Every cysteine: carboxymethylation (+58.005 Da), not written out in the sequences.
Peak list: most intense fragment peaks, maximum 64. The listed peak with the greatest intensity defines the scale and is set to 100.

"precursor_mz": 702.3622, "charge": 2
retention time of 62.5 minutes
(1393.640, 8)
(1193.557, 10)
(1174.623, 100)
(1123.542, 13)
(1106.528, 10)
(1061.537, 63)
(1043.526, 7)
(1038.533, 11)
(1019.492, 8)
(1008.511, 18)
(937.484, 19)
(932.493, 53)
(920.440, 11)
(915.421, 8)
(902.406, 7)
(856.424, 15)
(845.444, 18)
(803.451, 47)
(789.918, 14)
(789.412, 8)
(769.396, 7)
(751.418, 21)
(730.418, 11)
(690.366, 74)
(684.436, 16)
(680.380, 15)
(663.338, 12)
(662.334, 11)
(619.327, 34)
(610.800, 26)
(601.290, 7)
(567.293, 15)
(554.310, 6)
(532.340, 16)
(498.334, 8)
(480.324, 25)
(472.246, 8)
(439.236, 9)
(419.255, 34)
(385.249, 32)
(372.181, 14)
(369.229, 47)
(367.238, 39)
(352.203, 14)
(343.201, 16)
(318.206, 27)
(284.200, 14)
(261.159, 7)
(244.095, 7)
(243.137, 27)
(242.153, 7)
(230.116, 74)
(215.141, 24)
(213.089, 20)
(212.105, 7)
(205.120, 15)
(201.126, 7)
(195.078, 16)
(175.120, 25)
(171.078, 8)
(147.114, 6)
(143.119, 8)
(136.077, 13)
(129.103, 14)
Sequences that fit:
1. TQLEEIASYPPR - 99%
Share of listed intensity explained: 53%
Bonds covered: 8 of 11
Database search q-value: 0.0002
Peak annotations:
(1393.640, 8) ?
(1193.557, 10) ?
(1174.623, 100) y10
(1123.542, 13) ?
(1106.528, 10) ?
(1061.537, 63) y9
(1043.526, 7) y9-H2O
(1038.533, 11) ?
(1019.492, 8) ?
(1008.511, 18) ?
(937.484, 19) ?
(932.493, 53) y8
(920.440, 11) ?
(915.421, 8) ?
(902.406, 7) ?
(856.424, 15) ?
(845.444, 18) ?
(803.451, 47) y7
(789.918, 14) ?
(789.412, 8) ?
(769.396, 7) ?
(751.418, 21) ?
(730.418, 11) ?
(690.366, 74) y6
(684.436, 16) ?
(680.380, 15) ?
(663.338, 12) ?
(662.334, 11) ?
(619.327, 34) y5
(610.800, 26) ?
(601.290, 7) b5
(567.293, 15) ?
(554.310, 6) ?
(532.340, 16) ?
(498.334, 8) ?
(480.324, 25) ?
(472.246, 8) b4
(439.236, 9) ?
(419.255, 34) ?
(385.249, 32) ?
(372.181, 14) internal LEE
(369.229, 47) y3
(367.238, 39) ?
(352.203, 14) y3-NH3
(343.201, 16) b3
(318.206, 27) ?
(284.200, 14) ?
(261.159, 7) ?
(244.095, 7) ?
(243.137, 27) internal LE
(242.153, 7) internal QL
(230.116, 74) b2
(215.141, 24) internal LE-CO
(213.089, 20) b2-NH3
(212.105, 7) b2-H2O
(205.120, 15) ?
(201.126, 7) ?
(195.078, 16) ?
(175.120, 25) y1
(171.078, 8) ?
(147.114, 6) ?
(143.119, 8) ?
(136.077, 13) Y immonium
(129.103, 14) ?

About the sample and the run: The biological material was derived from Sus scrofa. Recorded for this sample: material: small intestinal submucosa; treatment: decellularized (commercial). Proteolytic enzyme: trypsin. Tandem mass spectra were obtained on Orbitrap Fusion.